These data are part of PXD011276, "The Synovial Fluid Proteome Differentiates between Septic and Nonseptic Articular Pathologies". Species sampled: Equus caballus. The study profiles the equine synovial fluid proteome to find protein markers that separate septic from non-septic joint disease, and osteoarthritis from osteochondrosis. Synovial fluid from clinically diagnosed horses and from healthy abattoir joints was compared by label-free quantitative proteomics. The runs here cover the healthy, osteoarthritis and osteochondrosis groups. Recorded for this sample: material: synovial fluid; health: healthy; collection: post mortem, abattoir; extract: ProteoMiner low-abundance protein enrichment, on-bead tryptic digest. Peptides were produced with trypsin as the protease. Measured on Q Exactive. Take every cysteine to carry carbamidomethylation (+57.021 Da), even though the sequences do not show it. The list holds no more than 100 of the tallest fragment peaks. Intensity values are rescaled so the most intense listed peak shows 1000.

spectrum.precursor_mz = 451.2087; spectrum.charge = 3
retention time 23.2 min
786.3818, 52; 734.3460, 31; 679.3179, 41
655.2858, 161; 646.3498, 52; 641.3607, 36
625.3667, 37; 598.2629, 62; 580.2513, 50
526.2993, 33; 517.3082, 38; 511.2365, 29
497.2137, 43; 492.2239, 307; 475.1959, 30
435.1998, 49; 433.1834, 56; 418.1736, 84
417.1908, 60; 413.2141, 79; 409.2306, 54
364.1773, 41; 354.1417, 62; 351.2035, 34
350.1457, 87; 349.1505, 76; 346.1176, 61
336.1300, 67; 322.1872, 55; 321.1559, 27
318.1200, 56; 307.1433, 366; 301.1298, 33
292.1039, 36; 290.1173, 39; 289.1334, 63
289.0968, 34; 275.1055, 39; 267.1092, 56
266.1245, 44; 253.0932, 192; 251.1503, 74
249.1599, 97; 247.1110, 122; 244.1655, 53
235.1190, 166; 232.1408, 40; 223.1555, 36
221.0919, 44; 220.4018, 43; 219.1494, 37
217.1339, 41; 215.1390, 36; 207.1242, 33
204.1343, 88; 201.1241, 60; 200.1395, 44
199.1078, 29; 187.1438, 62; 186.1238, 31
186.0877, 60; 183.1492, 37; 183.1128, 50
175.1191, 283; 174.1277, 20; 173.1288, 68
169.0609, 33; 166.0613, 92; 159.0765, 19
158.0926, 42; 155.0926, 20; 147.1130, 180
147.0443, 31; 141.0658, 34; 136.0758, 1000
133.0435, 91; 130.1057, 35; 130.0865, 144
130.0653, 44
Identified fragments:
147.1130,y1+ +K
307.1433,y2+ +C
435.1998,y3+ +Q
492.2239,y4+ +G
655.2858,y5+ +Y
497.2137,b4+
598.2629,b5+ +T
130.0865,y1-NH3+
289.1334,y2-H2O+
290.1173,y2-NH3+
417.1908,y3-H2O+
418.1736,y3-NH3+
475.1959,y4-NH3+
364.1773,b3-H2O+
580.2513,b5-H2O+
679.3179,b6-H2O+
217.1339,a2+
158.0926,GQ-CO internal
173.1288,TV-CO internal
183.1128,TV-H2O internal
186.0877,GQ internal
201.1241,TV internal
207.1242,PH-CO internal
221.0919,YG internal
235.1190,PH internal
253.0932,HD internal
289.0968,QC internal
336.1300,HDT-H2O internal
346.1176,GQC internal
349.1505,YGQ internal
350.1457,PHD internal
354.1417,HDT internal
133.0435,immonium C(cam)
136.0758,immonium Y
Interpretation: FPHDTVYGQCK (prob. 0.99)
Mods: only the fixed ones | Chemical formula: C60H86N16O18S | Calculated mass: 1350.6027 Da | Share of listed intensity explained: 63% | Bonds covered: 7 of 10 | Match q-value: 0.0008 | Protein match: Fetuin B (FETUB, F6RRV1) | Protein's organism: Equus caballus | Order not fixed by the main ion series: F1-D4